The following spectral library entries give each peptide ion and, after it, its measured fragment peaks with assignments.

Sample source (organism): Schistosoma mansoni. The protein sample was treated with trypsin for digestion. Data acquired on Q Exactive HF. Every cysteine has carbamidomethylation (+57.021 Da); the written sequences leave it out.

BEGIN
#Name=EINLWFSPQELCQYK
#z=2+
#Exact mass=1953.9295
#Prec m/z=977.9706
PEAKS
    136.075: 19 [imm. Y]
    141.102: 13
    147.112: 14 [y1]
    159.091: 140 [imm. W]
    170.562: 11
    183.113: 13
    197.128: 191
    200.139: 135 [internal-IN-CO]
    200.174: 11
    213.459: 10
    215.138: 164 [a2]
    225.123: 193 [b2-H2O]
    226.118: 38 [internal-PQ]
    228.134: 125 [internal-IN]
    238.001: 11
    243.133: 98 [b2]
    245.077: 18
    272.175: 13 [internal-LW-CO]
    277.119: 13
    289.097: 27 [internal-CQ]
    292.163: 14 [y2-H2O]
    300.169: 21 [internal-LW]
    306.160: 29 [internal-WF-CO]
    306.179: 14
    310.175: 58 [y2]
    313.772: 11
    316.128: 18
    334.154: 12 [internal-WF]
    337.821: 13
    339.165: 609 [b3-H2O]
    355.159: 90 [internal-PQE]
    357.176: 578 [b3]
    369.190: 12
    369.214: 27
    384.190: 21
    393.492: 14
    396.334: 47
    396.366: 45
    397.187: 18
    402.180: 22 [internal-LCQ]
    414.213: 123 [internal-NLW]
    414.612: 13
    420.223: 19 [y3-H2O]
    421.210: 40 [y3-NH3]
    424.255: 95
    438.233: 26 [y3]
    442.193: 51 [internal-SPQE]
    442.264: 86 [a4]
    452.250: 81 [b4-H2O]
    468.245: 112 [internal-PQEL]
    470.260: 146 [b4]
    482.272: 14
    487.166: 25
    498.235: 30
    527.284: 18
    534.750: 14
    537.265: 22
    544.256: 14
    555.274: 26
    572.298: 18
    580.257: 19 [y4-H2O]
    581.241: 20 [y4-NH3]
    586.231: 17
    589.261: 22
    593.306: 24
    598.263: 312 [y4]
    611.319: 61
    628.277: 34 [internal-PQELC]
    638.328: 64 [b5-H2O]
    645.301: 21
    656.338: 121 [b5]
    683.031: 18
    684.333: 19
    690.332: 20
    702.344: 16
    711.346: 234 [y5]
    732.334: 22
    756.336: 30 [internal-PQELCQ]
    781.863: 16
    803.406: 42 [b6]
    840.387: 147 [y6]
    843.361: 35
    902.370: 18
    919.396: 40
    975.712: 25
    1048.471: 36 [y8-NH3]
    1065.502: 999 [y8]
    1134.532: 26 [y9-H2O]
    1152.533: 820 [y9]
    1222.551: 23
    1299.600: 883 [y10]
    1360.490: 22
    1485.686: 217 [y11]
    1580.525: 30
    1585.328: 152
    1740.158: 30
    1793.741: 28
END
Reliability: confident

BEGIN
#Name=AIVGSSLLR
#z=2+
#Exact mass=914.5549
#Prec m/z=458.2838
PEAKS
    66.904: 12
    70.066: 368
    72.066: 15
    72.081: 356 [imm. V]
    74.061: 53
    79.851: 16
    80.283: 14
    80.285: 14
    84.045: 80
    84.081: 105
    86.097: 999 [imm. L/I]
    87.055: 16
    88.039: 16
    88.972: 12
    93.916: 13
    101.071: 79
    102.055: 77
    104.053: 13
    104.895: 13
    105.881: 12
    110.071: 55
    115.087: 15
    116.071: 13
    120.081: 215
    129.102: 153 [internal-VG-CO]
    130.086: 82
    130.652: 11
    136.075: 176
    136.763: 11
    143.118: 27
    147.076: 16
    147.113: 88
    155.081: 14
    157.097: 29 [internal-VG]
    157.133: 516 [a2]
    173.128: 15 [internal-SL-CO]
    173.688: 14
    175.119: 130 [y1]
    183.113: 20 [internal-SL-H2O]
    185.091: 15
    185.128: 280 [b2]
    185.164: 17
    197.128: 15
    201.123: 39 [internal-SL]
    204.134: 21
    215.139: 16
    226.118: 17
    233.164: 27
    238.180: 15
    246.180: 14
    299.138: 20
    303.366: 38
    327.164: 16
    357.248: 19
    393.241: 19
    393.267: 19
    393.291: 45
    393.322: 29
    416.421: 20
    488.320: 30 [y4]
    575.352: 77 [y5]
    609.347: 23
    622.835: 26
    632.371: 707 [y6]
    653.283: 25
    654.291: 47
    687.410: 25
    731.440: 744 [y7]
    731.504: 31
END
Reliability: fairly confident

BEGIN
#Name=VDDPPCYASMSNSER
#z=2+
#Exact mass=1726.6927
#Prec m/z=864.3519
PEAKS
    120.588: 34
    123.326: 32
    128.121: 50
    129.102: 49
    136.075: 58 [imm. Y]
    139.916: 31
    150.547: 33
    158.092: 33 [y1-NH3]
    175.118: 152 [y1]
    185.092: 36
    195.230: 31
    197.718: 35
    199.363: 213
    215.102: 46 [b2]
    230.096: 70 [internal-PC-CO]
    244.164: 55
    258.090: 70 [internal-PC]
    303.385: 48
    332.967: 40
    557.092: 45
    810.261: 42
    810.339: 349 [y7]
    828.555: 59
    881.377: 486 [y8]
    1044.440: 420 [y9]
    1204.474: 221 [y10]
    1301.525: 999 [y11]
    1339.500: 68
    1398.573: 300 [y12]
    1472.605: 74
END
Reliability: confident